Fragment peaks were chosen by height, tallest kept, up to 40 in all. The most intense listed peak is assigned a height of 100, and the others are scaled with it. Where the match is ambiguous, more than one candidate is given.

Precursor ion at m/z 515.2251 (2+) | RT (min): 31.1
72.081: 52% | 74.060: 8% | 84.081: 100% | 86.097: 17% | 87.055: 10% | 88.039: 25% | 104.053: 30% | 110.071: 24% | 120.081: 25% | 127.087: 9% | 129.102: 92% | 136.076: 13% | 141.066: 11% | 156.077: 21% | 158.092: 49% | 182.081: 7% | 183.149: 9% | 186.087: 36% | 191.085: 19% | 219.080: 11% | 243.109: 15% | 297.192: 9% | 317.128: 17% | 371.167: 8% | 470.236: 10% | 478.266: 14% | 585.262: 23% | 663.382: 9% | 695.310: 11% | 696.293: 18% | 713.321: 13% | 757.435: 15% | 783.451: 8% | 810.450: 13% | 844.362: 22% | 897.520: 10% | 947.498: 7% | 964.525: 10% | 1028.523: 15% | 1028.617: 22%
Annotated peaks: 72.081 V immonium; 87.055 a1+; 88.039 D immonium; 104.053 M immonium; 110.071 H immonium; 156.077 y1+; 158.092 a2+; 186.087 b2+; 243.109 y2+; 317.128 b3+; 371.167 y3+; 470.236 y4+; 585.262 y5+; 695.310 y6-H2O+; 696.293 y6-NH3+; 713.321 y6+; 844.362 y7+
Leading candidate: NAMQDVQSH - 0.99
Modified residues: none | Calculated monoisotopic mass: 1028.4345 Da | Mass error: +1.1 ppm | Explained intensity: 46% | Backbone bonds with an ion: 7 of 8 | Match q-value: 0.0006 | Protein's organism: Homo sapiens | Residues whose order the peaks leave open: N1-A2

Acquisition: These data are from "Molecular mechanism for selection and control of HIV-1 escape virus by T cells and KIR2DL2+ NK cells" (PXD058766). The study's record names Homo sapiens and Human immunodeficiency virus 1. Recorded for this sample: strain: CD4.221-C*12:02; material: B lymphoblastoid cells; treatment: HIV-1 NL4-3 PolV472A infection; genotype: virus Pol V472A mutant; time: 3 days post infection; extract: HLA class I peptides (W6/32 immunoprecipitation); fraction: odd fraction pool. The analysis was done without digesting the sample with a protease. Source instrument: Q Exactive HF.